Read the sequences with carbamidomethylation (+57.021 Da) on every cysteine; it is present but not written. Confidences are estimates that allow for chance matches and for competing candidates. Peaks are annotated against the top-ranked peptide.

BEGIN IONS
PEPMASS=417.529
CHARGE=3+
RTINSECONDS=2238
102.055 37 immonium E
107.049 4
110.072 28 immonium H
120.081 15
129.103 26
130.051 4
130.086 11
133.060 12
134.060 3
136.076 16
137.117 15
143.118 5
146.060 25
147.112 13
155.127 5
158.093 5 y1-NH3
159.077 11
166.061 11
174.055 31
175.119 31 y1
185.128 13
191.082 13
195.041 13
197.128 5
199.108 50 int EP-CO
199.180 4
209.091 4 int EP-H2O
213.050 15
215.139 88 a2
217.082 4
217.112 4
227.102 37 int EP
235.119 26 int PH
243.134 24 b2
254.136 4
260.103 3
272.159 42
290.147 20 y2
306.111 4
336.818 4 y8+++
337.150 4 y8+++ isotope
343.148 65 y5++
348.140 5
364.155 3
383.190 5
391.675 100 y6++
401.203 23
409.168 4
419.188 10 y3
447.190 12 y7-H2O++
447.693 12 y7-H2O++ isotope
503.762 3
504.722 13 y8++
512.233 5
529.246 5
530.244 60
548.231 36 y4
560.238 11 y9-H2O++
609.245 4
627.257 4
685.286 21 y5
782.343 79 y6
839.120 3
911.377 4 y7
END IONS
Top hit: LEPEPHEEDR
Reliability: 99%
Calculated mass: 1249.5575 Da
Bond coverage: 8 of 9
Protein match: PH domain leucine-rich repeat-containing protein phosphatase 2 (PHLPP2, Q6ZVD8)
Order not fixed by the main ion series: L1-E2

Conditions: Sampled organism(s): Homo sapiens. Sample details: material: formalin-fixed paraffin-embedded tumor tissue; clinical group: diffuse large B-cell lymphoma; mixed: patient tumor and super-SILAC cell line standard; extract: tryptic peptides, strong anion exchange fractionation. The enzyme used for digestion was trypsin. Frag. method: HCD.